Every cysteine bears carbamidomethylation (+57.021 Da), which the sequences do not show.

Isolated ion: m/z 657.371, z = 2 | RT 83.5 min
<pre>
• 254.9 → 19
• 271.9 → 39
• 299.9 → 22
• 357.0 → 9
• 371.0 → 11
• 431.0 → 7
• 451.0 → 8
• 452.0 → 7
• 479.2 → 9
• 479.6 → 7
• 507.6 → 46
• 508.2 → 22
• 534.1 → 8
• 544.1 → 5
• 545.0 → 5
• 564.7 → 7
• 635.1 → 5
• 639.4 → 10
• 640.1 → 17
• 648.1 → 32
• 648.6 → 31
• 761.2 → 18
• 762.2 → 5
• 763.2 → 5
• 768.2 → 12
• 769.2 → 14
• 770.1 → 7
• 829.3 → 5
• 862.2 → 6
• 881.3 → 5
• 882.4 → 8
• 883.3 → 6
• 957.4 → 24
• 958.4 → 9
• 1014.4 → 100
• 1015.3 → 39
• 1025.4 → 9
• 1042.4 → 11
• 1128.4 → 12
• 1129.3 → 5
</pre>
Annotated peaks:
y3: 371.0
y4: 534.1
y6: 761.2
y8: 957.4
y8^2+: 479.2
y9: 1014.4
y9^2+: 507.6
y10^2+: 564.7
b2: 299.9
b3: 357.0
b9: 1042.4
y2-NH3: 254.9
b9-NH3: 1025.4
y2 or a2: 271.9
precursor-H2O^2+: 648.6
y8 13C: 958.4
y9 13C: 1015.3
Proposed peptide: WLGPVLNYVPR (firm)
Chemical formula: C64H96N16O14; Calculated monoisotopic mass: 1312.7292 Da; Share of listed intensity explained: 66%; Stretches of unproven order: P4-V5, L6-N7, P10-R11

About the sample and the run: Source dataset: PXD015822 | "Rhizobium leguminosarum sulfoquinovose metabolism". Taxonomy: Rhizobium cf. leguminosarum. Experimental condition: material: whole cell lysate; treatment: sulfoquinovose. Proteolysis was carried out with trypsin. The fragmentation method was CID, and the measurements were made on LTQ Orbitrap Elite. The fragment scans are low resolution (about ±0.5 m/z).